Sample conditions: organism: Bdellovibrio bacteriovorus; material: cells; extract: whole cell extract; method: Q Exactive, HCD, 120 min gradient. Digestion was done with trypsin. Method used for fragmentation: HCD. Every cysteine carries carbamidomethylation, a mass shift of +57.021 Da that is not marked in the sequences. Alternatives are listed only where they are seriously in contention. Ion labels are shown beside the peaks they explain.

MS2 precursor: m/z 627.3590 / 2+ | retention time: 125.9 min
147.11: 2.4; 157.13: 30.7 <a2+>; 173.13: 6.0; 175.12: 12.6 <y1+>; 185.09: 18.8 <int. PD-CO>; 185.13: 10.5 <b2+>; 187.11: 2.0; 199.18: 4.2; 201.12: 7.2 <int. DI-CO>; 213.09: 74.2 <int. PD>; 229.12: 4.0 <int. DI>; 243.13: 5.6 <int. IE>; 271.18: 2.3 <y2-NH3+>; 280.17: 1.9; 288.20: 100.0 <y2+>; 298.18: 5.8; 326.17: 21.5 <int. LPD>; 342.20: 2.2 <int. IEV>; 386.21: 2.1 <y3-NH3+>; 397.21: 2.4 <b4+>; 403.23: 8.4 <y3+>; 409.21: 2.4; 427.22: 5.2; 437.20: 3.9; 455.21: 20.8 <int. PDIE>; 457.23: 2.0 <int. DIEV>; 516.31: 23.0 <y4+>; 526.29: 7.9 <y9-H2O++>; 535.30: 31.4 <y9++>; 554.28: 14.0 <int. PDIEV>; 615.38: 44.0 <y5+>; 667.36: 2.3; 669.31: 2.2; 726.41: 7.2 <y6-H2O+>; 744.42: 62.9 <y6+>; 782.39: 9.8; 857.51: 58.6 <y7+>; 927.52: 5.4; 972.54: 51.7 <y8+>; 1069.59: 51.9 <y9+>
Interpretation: ALPDIEVIDLR - almost certain
Formula: C56H96N14O18
Calculated monoisotopic mass: 1252.7027 Da
Taxon: Bdellovibrio bacteriovorus
Neutral mass: 1252.703 Da
Order not shown by the fragments: A1-L2